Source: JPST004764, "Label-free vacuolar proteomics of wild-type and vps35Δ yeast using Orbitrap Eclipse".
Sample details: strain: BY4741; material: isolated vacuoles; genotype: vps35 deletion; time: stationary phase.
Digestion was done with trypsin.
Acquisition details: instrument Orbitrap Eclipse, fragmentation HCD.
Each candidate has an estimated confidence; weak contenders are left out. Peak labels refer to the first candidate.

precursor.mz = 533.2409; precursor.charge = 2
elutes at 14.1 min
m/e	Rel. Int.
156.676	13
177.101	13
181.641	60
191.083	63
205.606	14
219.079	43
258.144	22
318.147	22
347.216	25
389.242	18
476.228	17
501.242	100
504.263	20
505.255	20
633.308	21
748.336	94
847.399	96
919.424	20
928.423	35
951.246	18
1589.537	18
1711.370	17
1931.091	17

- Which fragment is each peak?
  a2 (191.083), b2 (219.079), y2-H2O (258.144), b3 (318.147), y3 (389.242), precursor-CH4SO^2+ (501.242), y4 (504.263), y5 (633.308), y6 (748.336), y7 (847.399)

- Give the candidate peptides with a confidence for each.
  M[Oxidation]AVDEDLEK (secure, 99%)